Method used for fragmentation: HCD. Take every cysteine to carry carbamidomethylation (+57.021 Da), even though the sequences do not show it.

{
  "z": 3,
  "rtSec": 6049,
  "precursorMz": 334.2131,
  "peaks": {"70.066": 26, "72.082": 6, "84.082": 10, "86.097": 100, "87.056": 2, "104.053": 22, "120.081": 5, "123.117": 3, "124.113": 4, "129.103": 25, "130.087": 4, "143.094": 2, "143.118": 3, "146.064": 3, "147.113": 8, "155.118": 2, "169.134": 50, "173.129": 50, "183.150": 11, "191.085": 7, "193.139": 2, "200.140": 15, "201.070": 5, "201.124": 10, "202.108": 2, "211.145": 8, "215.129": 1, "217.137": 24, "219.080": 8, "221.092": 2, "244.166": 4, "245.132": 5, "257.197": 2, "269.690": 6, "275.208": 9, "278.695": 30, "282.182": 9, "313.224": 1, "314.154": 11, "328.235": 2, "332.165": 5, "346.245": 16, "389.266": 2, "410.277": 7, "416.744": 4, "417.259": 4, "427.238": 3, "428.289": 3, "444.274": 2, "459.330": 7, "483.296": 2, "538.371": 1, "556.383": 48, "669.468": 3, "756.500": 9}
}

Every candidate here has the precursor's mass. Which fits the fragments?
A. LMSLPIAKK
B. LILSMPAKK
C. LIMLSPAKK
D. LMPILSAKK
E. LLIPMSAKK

Answer: A (LMSLPIAKK).

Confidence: 99%
Fragment assignments: 70.066 imm(P); 84.082 imm(K-NH3); 86.097 imm(L/I); 104.053 imm(M); 129.103 y1-H2O; 130.087 y1-NH3; 147.113 y1; 173.129 internal SL-CO; 183.150 internal LP-CO; 191.085 internal MS-CO; 200.140 internal AK; 201.070 internal MS-H2O; 201.124 internal SL; 211.145 internal LP; 217.137 a2; 219.080 internal MS; 245.132 b2; 257.197 y2-H2O; 275.208 y2; 278.695 y5^2; 282.182 internal PIA; 313.224 internal IAK; 314.154 b3-H2O; 328.235 y3-H2O; 332.165 b3; 346.245 y3; 410.277 internal PIAK; 427.238 b4-H2O; 444.274 y8^2; 459.330 y4; 556.383 y5; 669.468 y6; 756.500 y7